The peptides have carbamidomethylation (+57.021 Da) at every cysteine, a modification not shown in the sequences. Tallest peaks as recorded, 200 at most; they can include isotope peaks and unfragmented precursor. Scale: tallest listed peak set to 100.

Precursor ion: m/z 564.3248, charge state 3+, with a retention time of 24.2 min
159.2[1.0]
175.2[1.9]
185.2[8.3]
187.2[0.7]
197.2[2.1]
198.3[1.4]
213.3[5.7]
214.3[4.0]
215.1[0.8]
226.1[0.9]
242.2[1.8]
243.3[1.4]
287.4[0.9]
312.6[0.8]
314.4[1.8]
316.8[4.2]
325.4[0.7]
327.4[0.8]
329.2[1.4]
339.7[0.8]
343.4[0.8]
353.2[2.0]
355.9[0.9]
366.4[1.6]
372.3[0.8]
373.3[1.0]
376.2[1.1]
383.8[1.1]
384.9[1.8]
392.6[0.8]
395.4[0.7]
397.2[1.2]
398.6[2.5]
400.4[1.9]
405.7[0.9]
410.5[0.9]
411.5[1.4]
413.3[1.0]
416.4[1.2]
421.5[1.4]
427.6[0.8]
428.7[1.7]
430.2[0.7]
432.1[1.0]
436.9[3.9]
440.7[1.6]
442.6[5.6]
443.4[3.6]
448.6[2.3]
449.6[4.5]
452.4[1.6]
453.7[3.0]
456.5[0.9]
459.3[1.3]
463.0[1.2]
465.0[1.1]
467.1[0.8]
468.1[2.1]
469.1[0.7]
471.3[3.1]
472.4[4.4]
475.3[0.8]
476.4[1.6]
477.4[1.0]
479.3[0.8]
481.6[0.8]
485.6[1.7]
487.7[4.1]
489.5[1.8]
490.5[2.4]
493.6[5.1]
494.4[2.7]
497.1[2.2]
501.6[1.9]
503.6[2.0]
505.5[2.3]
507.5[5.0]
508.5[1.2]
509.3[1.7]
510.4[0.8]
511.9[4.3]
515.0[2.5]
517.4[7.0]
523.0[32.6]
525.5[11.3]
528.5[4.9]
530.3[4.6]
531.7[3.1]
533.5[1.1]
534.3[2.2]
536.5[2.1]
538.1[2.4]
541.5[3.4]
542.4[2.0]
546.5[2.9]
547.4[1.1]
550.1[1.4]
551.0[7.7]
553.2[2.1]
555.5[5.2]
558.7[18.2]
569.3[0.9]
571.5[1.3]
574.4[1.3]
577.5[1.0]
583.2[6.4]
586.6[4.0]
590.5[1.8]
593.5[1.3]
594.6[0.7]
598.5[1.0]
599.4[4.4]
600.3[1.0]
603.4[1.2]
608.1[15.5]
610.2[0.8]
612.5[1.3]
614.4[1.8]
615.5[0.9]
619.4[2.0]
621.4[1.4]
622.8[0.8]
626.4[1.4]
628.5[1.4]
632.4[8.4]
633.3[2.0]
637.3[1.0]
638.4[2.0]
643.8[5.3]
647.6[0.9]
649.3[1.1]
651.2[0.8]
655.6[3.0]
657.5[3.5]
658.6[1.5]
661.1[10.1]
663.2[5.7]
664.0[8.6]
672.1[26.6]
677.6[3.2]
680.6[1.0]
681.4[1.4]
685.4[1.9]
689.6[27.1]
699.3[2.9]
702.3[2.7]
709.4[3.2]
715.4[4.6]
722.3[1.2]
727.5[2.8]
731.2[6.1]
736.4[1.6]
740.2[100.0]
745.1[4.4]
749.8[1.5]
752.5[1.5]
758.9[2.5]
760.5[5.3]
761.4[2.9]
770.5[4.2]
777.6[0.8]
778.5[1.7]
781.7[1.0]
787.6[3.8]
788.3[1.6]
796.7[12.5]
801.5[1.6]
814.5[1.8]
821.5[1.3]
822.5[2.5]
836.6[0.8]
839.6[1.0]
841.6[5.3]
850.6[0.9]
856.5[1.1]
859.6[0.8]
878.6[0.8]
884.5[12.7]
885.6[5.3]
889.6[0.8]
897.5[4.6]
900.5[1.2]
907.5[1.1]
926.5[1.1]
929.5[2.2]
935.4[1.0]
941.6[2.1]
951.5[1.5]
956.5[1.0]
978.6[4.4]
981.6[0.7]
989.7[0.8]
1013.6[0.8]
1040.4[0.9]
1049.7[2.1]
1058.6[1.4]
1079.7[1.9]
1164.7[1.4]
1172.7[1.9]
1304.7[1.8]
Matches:
  VLTGGVDAHALEKPKR (confident)
Formula: C74H127N23O22 | Explained intensity: 33% | Bond coverage: 11 of 15 | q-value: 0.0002 | Precursor neutral mass: 1689.953 Da
Peak labels: y5 at 657.5 | y6 at 770.5 | y7 at 841.6 | y8 at 978.6 | y9 at 1049.7 | y9^2 at 525.5 | y11^2 at 632.4 | y12^2 at 661.1 | y13^2 at 689.6 | y14^2 at 740.2 | y15^2 at 796.7 | b2 at 213.3 | b15^2 at 758.9 | b4-H2O at 353.2 | a2 at 185.2 | parent-H2O^3 at 558.7 | y5 isotope at 658.6

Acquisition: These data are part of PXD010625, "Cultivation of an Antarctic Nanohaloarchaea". Sample conditions: run type: fraction series; organism: Candidatus Nanohaloarchaeum antarcticus with Halorubrum lacusprofundi (enrichment co-culture); material: cells (whole cell protein extract); extract: SDS-PAGE gel slice, in-gel trypsin digest; fraction: gel slice 52-95 kDa. Digestion: trypsin. The mass spectrometer was Orbitrap Fusion Lumos. MS2 resolution: low (0.5 m/z tolerance).